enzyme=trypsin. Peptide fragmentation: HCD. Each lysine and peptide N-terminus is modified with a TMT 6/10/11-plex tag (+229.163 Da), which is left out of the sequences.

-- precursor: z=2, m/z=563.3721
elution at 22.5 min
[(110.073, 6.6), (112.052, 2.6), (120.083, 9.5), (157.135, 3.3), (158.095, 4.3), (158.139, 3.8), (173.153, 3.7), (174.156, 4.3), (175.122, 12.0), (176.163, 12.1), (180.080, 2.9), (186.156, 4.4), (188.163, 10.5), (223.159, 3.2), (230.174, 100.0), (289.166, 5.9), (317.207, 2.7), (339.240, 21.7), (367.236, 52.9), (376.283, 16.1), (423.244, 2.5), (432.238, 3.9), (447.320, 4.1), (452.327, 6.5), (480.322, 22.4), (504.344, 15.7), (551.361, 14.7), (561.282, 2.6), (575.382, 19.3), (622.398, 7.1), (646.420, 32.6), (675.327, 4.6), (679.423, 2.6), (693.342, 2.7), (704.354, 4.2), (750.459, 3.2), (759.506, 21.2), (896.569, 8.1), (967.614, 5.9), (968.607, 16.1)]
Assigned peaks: 376.283 = y1+ | 447.320 = y2+ | 504.344 = y3+ | 575.382 = y4+ | 646.420 = y5+ | 759.506 = y6+ | 367.236 = b1+ | 480.322 = b2+ | 551.361 = b3+ | 622.398 = b4+ | 679.423 = b5+ | 750.459 = b6+ | 339.240 = a1+ | 452.327 = a2+ | 110.073 = imm. H | 230.174 = whole tag
First choice: HIAAGAK
Est. probability: 90%
PTMs: only the fixed ones; Monoisotopic mass: 1124.7072 Da; Share of listed intensity explained: 72%; Residues the ladder does not order: none